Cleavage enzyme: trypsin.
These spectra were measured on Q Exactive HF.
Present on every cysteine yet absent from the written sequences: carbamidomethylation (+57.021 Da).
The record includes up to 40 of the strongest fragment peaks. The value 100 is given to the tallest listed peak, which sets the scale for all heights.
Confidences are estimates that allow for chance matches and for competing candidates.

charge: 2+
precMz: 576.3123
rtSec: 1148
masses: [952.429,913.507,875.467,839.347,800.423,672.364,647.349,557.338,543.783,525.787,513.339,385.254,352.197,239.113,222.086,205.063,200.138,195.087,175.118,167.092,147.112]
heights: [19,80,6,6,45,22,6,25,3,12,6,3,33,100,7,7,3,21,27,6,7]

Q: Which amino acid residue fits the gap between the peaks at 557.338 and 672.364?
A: Peak-to-peak difference 115.026; matches aspartate (D), residue mass 115.027.

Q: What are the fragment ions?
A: [(239.113, "b2"), (913.507, "y8"), (800.423, "y7"), (352.197, "b3"), (175.118, "y1"), (557.338, "y5"), (672.364, "y6"), (525.787, "y9^2+"), (385.254, "y3")]

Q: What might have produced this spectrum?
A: THLQDATPIR [99%]

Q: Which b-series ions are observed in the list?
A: b2 and b3.

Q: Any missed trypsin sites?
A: None.

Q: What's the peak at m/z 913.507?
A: m/z 913.507 corresponds to y8, i.e. the last 8 residues (LQDATPIR), charge 1+.

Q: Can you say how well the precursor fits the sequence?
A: The calculated m/z equals 576.3120; accordingly, the error equals +0.5 ppm.